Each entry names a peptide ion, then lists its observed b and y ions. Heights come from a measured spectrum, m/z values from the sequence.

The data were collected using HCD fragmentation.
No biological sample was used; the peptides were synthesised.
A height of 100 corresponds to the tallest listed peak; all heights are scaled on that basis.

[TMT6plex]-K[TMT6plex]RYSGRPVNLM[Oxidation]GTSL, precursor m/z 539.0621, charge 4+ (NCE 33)
mz[645.7048]=100 [b(13)+++]; mz[674.7155]=85 [b(14)+++]; mz[219.1339]=81 [y(2)+]
mz[132.1019]=73 [y(1)+]; mz[612.0222]=70 [b(12)+++]; mz[593.0151]=69 [b(11)+++]
mz[544.0033]=40 [b(10)+++]; mz[506.3086]=15 [b(9)+++]; mz[372.2682]=5 [b(2)++]
mz[402.9206]=3 [b(6)+++]; mz[603.8772]=3 [b(6)++]; mz[294.2177]=1 [b(1)++]
mz[320.1816]=1 [y(3)+]; mz[468.2943]=1 [b(8)+++]

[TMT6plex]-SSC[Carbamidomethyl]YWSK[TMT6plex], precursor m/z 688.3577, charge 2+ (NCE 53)
mz[317.2022]=100 [b(1)+]; mz[404.2343]=68 [b(2)+]; mz[564.2649]=63 [b(3)+]
mz[463.3078]=40 [y(2)+]; mz[376.2757]=26 [y(1)+]; mz[727.3282]=11 [b(4)+]
mz[649.3871]=8 [y(3)+]; mz[812.4504]=1 [y(4)+]; mz[913.4075]=1 [b(5)+]

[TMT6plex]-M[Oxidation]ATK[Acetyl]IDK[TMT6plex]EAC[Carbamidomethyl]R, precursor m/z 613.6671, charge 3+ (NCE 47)
mz[446.7473]=100 [y(5)++]; mz[175.1190]=92 [y(1)+]; mz[406.1867]=71 [y(3)+]
mz[645.8555]=41 [y(8)++]; mz[731.8979]=24 [y(10)++]; mz[335.1496]=15 [y(2)+]
mz[535.2293]=15 [y(4)+]; mz[696.3793]=14 [y(9)++]; mz[892.4872]=14 [y(5)+]
mz[504.2607]=9 [y(6)++]; mz[1007.5142]=8 [y(6)+]; mz[1120.5983]=8 [y(7)+]
mz[377.2056]=7 [b(1)+]; mz[560.8027]=7 [y(7)++]; mz[1391.7515]=4 [y(9)+]
mz[549.2904]=3 [b(3)+]

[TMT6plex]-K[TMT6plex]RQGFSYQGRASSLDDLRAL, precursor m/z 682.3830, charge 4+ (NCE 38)
mz[472.3242]=100 [y(4)+]; mz[752.4026]=82 [b(16)+++]; mz[714.0603]=25 [b(15)+++]
mz[359.2401]=22 [y(3)+]; mz[587.3511]=15 [y(5)+]; mz[132.1019]=9 [y(1)+]
mz[556.3229]=9 [b(10)+++]; mz[702.3781]=9 [y(6)+]; mz[372.2682]=7 [b(2)++]
mz[663.3901]=7 [b(7)++]; mz[203.1390]=5 [y(2)+]; mz[294.2177]=5 [b(1)++]
mz[755.9302]=5 [b(9)++]; mz[790.0973]=5 [b(17)+++]; mz[989.5262]=5 [y(9)+]
mz[1060.5634]=5 [y(10)+]; mz[538.3425]=4 [b(5)++]; mz[581.8585]=4 [b(6)++]
mz[587.4281]=4 [b(1)+]; mz[638.0233]=4 [b(13)+++]; mz[727.4194]=4 [b(8)++]
mz[815.4622]=4 [y(7)+]; mz[902.4942]=4 [y(8)+]; mz[485.2820]=2 [b(8)+++]
mz[504.2892]=2 [b(9)+++]

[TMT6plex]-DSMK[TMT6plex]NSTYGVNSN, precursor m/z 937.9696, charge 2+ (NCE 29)
mz[721.8712]=100 [b(9)++]; mz[828.4268]=95 [b(11)++]; mz[771.4053]=83 [b(10)++]
mz[693.3604]=43 [b(8)++]; mz[871.9428]=41 [b(12)++]; mz[722.3586]=36 [y(11)++]
mz[611.8287]=31 [b(7)++]; mz[345.1971]=30 [b(1)+]; mz[334.1357]=10 [y(3)+]
mz[561.3049]=9 [b(6)++]; mz[1222.6501]=8 [b(7)+]; mz[220.0928]=6 [y(2)+]
mz[1034.5704]=6 [b(5)+]; mz[1530.7419]=6 [y(12)+]; mz[1541.8033]=6 [b(10)+]
mz[1121.6025]=5 [b(6)+]; mz[1385.7135]=5 [b(8)+]; mz[133.0608]=4 [y(1)+]
mz[432.2292]=4 [b(2)+]; mz[1442.7350]=4 [b(9)+]; mz[490.2256]=3 [y(5)+]
mz[563.2697]=3 [b(3)+]; mz[653.2889]=3 [y(6)+]; mz[1443.7100]=3 [y(11)+]

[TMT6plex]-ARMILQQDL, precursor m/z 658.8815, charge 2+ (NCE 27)
mz[593.3342]=100 [b(8)++]; mz[535.8207]=25 [b(7)++]; mz[471.7914]=10 [b(6)++]
mz[942.5756]=6 [b(6)+]; mz[375.1874]=5 [y(3)+]; mz[247.1288]=4 [y(2)+]
mz[814.5170]=4 [b(5)+]; mz[407.7622]=3 [b(5)++]; mz[701.4330]=3 [b(4)+]
mz[132.1019]=2 [y(1)+]; mz[503.2460]=2 [y(4)+]; mz[1070.6342]=2 [b(7)+]
mz[301.2073]=1 [b(1)+]; mz[351.2201]=1 [b(4)++]; mz[457.3084]=1 [b(2)+]
mz[616.3301]=1 [y(5)+]

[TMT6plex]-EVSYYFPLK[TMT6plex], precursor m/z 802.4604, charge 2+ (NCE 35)
mz[586.4125]=100 [y(3)+]; mz[359.2128]=67 [b(1)+]; mz[376.2757]=57 [y(1)+]
mz[871.4399]=35 [b(5)+]; mz[458.2812]=34 [b(2)+]; mz[545.3132]=32 [b(3)+]
mz[708.3766]=30 [b(4)+]; mz[733.4810]=30 [y(4)+]; mz[1018.5083]=23 [b(6)+]
mz[896.5443]=11 [y(5)+]; mz[1146.6396]=8 [y(7)+]; mz[489.3598]=6 [y(2)+]
mz[1059.6077]=5 [y(6)+]; mz[1245.7081]=4 [y(8)+]; mz[1228.6451]=2 [b(8)+]

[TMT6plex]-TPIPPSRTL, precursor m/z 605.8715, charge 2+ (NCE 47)
mz[331.2179]=100 [b(1)+]; mz[541.3547]=86 [b(3)+]; mz[670.3882]=71 [y(6)+]
mz[880.5251]=31 [y(8)+]; mz[573.3355]=21 [y(5)+]; mz[233.1496]=11 [y(2)+]
mz[428.2707]=8 [b(2)+]; mz[389.2507]=7 [y(3)+]; mz[132.1019]=5 [y(1)+]
mz[476.2827]=5 [y(4)+]; mz[783.4723]=4 [y(7)+]; mz[335.6978]=3 [y(6)++]
mz[489.8003]=3 [b(7)++]; mz[822.4922]=2 [b(6)+]